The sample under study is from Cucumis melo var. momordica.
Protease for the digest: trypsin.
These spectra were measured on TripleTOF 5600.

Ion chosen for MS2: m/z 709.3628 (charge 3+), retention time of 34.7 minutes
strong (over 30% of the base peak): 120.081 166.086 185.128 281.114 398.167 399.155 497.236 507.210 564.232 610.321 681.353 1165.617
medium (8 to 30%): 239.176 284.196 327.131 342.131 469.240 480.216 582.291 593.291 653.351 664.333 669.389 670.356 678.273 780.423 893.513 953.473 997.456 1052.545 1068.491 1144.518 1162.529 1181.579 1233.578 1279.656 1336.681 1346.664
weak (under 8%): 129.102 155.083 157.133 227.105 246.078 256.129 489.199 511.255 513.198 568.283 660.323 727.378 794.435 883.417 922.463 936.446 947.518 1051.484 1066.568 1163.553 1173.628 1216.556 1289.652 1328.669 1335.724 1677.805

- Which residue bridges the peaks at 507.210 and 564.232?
  The interval measures 57.022 and matches glycine (G), residue mass 57.021.

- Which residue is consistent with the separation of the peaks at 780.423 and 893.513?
  Measured gap 113.090 versus residue mass 113.084: a match to leucine or isoleucine (L/I).

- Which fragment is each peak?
  F immonium 120.081, GP internal 155.083, a2+ 157.133, y1+ 166.086, b2+ 185.128, PE internal 227.105, y2+ 281.114, b3+ 284.196, PDN internal 327.131, PED internal 342.131, PDNA internal 398.167, GPED internal 399.155, y4-H2O+ 489.199, PDNAV internal 497.236, y4+ 507.210, y5+ 564.232, b6-NH3+ 593.291, b6+ 610.321, b7-NH3+ 664.333, y6+ 678.273, b7+ 681.353, b8+ 780.423, b9+ 893.513, b10-NH3+ 947.518, y10-H2O+ 1144.518, y10+ 1162.529, y11-NH3+ 1216.556, y11+ 1233.578, y12-H2O+ 1328.669, b13+ 1335.724, y12+ 1346.664

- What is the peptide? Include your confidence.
  #1 LAVPDNAVIANKEINGPEDF, confident

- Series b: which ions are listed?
  b2, b3, b6, b7, b8, b9 and b13.

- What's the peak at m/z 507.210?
  The ion observed at m/z 507.210 is y4+. It represents the last 4 residues (PEDF), charge 1+.

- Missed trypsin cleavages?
  1 left uncut: after K12.

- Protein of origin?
  UTP--glucose-1-phosphate uridylyltransferase (E5676_scaffold451G001650, A0A5D3BPF1), residues 457 to 476.